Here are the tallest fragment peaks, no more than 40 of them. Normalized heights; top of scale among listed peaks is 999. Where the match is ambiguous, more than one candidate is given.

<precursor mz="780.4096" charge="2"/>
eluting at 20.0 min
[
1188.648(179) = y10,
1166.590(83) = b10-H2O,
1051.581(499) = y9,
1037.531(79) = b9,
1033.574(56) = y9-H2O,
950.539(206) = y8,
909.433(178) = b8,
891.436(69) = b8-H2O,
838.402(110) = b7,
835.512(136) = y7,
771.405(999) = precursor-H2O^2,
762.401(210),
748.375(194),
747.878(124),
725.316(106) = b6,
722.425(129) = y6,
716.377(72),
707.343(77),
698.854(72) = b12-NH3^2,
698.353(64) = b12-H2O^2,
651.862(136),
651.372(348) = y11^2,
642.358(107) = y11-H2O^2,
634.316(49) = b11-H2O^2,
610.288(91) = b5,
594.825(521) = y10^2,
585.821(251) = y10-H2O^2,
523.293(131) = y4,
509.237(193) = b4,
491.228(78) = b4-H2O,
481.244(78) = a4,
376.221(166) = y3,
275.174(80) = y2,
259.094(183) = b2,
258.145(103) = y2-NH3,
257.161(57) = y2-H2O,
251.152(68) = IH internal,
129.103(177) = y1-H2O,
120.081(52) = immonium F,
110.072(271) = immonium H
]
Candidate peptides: {"EEIHTDLAKFTQK": "confident"}
Modified residues: none | Chemical formula: C69H110N18O23 | Theoretical neutral mass: 1558.7991 Da | Mass error: +3.5 ppm | Share of listed intensity explained: 88% | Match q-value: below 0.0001 | Order not fixed by the main ion series: Q12-K13

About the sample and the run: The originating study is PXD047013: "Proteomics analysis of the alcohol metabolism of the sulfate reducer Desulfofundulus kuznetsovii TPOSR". Sample origin: Desulfofundulus sp. TPOSR. Conditions of this sample: strain: TPOSR (DSM 110707); genome: GCF_011393055.1; material: cells; treatment: lactate (20 mM) as electron donor; time: mid-exponential phase. Protease for the digest: trypsin. Tandem mass spectra were obtained on Orbitrap Exploris 480 by means of HCD fragmentation.